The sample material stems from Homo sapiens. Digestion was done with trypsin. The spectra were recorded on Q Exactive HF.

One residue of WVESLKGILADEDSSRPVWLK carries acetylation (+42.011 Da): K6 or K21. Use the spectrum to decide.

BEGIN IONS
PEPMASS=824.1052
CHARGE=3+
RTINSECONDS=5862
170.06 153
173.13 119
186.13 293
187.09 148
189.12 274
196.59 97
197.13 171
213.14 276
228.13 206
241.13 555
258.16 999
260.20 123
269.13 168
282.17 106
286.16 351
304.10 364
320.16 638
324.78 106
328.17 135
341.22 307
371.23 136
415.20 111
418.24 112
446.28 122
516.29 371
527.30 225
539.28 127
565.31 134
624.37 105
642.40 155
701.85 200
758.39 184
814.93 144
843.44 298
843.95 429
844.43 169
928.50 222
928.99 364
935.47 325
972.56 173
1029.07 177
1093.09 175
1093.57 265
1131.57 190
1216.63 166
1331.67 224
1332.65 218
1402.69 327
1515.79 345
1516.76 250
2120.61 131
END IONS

The position is K6, as in WVESLK[+42.0106]GILADEDSSRPVWLK. For y15 2+ at 843.44, y12 at 1402.69 and y13 at 1515.79, K6 gives a match and placement on K21 gives none.

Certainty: confident
Peaks accounted for: 258.16 (a2) | 843.95 (y15 2+ isotope) | 286.16 (b2) | 1515.79 (y13) | 1402.69 (y12) | 341.22 (int(LK[+42.0106]G)) | 843.44 (y15 2+) | 1331.67 (y11) | 928.50 (y16 2+) | 701.85 (y12 2+) | 758.39 (y13 2+) | 1093.09 (y19 2+) | 972.56 (y8) | 1216.63 (y10) | 642.40 (y5) | 814.93 (y14 2+) | 371.23 (int(SLK[+42.0106])) | 260.20 (y2) | 446.28 (y3) | 415.20 (b3)